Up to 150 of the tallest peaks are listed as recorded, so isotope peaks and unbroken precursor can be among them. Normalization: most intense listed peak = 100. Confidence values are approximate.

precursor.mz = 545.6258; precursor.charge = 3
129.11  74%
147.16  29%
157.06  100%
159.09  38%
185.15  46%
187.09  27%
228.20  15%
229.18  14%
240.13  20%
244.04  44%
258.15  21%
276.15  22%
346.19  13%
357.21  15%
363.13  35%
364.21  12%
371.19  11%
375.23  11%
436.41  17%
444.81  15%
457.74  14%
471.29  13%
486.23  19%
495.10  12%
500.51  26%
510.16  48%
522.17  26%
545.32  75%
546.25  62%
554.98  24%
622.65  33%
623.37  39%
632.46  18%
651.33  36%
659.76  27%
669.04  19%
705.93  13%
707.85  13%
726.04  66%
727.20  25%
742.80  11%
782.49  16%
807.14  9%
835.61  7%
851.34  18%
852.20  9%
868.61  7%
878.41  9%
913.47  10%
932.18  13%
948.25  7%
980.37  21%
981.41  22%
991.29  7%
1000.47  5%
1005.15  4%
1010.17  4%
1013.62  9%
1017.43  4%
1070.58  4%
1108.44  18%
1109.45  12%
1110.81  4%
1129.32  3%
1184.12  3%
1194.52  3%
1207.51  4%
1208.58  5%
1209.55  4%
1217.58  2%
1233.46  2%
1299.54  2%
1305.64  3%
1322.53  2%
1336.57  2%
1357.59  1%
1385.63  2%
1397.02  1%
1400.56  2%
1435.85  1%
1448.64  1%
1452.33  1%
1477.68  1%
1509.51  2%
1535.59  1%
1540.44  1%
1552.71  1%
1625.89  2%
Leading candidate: ALDQVKEEVIFSEK
Certainty: 99%
Formula: C73H119N17O25
Precursor error: -0.4 ppm
Explained intensity: 45%
Cleavages seen: 12 of 13
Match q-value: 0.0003
Residues the ladder does not order: D3-Q4
Matched peaks: 147.16 is y1, 276.15 is y2, 363.13 is y3, 510.16 is y4, 623.37 is y5, 851.34 is y7, 980.37 is y8, 1108.44 is y9, 554.98 is y9^2, 1207.51 is y10, 726.04 is y12^2, 782.49 is y13^2, 522.17 is y13^3, 185.15 is b2, 913.47 is b8, 129.11 is y1-H2O, 258.15 is y2-H2O, 346.19 is y3-NH3, 157.06 is a2, 364.21 is y3+i, 852.20 is y7+i, 1109.45 is y9+i

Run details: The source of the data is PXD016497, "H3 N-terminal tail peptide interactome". In terms of species, the sample is from Xenopus laevis. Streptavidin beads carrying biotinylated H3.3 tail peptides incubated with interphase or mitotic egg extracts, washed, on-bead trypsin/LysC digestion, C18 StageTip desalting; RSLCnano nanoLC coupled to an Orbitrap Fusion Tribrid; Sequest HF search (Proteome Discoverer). Recorded for this sample: material: egg extract; extract: biotinylated H3.3 N-terminal tail peptide pull-down, streptavidin beads. The peptides result from digestion with trypsin. Fragmentation technique: HCD. Fragment masses are of low resolution, good to about 0.5 m/z.